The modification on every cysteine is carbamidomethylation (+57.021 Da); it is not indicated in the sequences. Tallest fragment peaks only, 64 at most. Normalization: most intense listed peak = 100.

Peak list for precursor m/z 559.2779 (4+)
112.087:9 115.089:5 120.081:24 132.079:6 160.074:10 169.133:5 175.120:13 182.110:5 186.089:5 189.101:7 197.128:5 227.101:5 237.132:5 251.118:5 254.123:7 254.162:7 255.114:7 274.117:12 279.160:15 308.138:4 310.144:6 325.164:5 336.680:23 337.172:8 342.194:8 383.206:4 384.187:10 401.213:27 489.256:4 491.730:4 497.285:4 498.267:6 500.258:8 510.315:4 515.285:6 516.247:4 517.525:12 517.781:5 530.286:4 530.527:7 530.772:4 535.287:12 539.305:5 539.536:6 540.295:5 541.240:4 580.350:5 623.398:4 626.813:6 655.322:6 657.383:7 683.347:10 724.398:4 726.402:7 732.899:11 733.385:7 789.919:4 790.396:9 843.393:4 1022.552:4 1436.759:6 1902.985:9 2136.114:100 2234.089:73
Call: S(+79.97)FGQRPVIGGRPTEDRPER
Certainty: probable, 90%
Mods: phosphorylation on S1
Theoretical neutral mass: 2233.0753 Da
Precursor mass error: +3.2 ppm
Bonds covered: 5 of 18
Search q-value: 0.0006
Precursor neutral mass: 2233.082 Da
Order not shown by the fragments: F2-R5, P6-D15, P17-E18
Labelled peaks: 112.087 imm R-NH3 | 120.081 imm F | 175.120 y1 | 274.117 b3-H3PO4 | 279.160 y4(2+) | 383.206 y3-H2O | 384.187 y3-NH3 | 401.213 y3 | 489.256 internal FGQR | 491.730 y8-NH3(2+) | 517.525 y18(4+) | 539.305 y4-H2O | 540.295 y4-NH3 | 655.322 b6-H3PO4 | 683.347 y12-NH3(2+) | 789.919 y14(2+) | 790.396 b15-H3PO4(2+) | 1902.985 y17-NH3 | 2234.089 p

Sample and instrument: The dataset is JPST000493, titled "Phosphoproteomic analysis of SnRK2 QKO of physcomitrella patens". The study looks for phosphoproteins that act downstream of SnRK2 protein kinases in abscisic acid (ABA) signalling in the moss Physcomitrella patens. Phosphoproteomes of a SnRK2 quadruple knockout mutant were measured by label-free LC-MS/MS, presumably alongside wild type. Recorded for this sample: organism: Physcomitrella patens. Proteins were digested with trypsin. Mass spectrometer: TripleTOF 5600.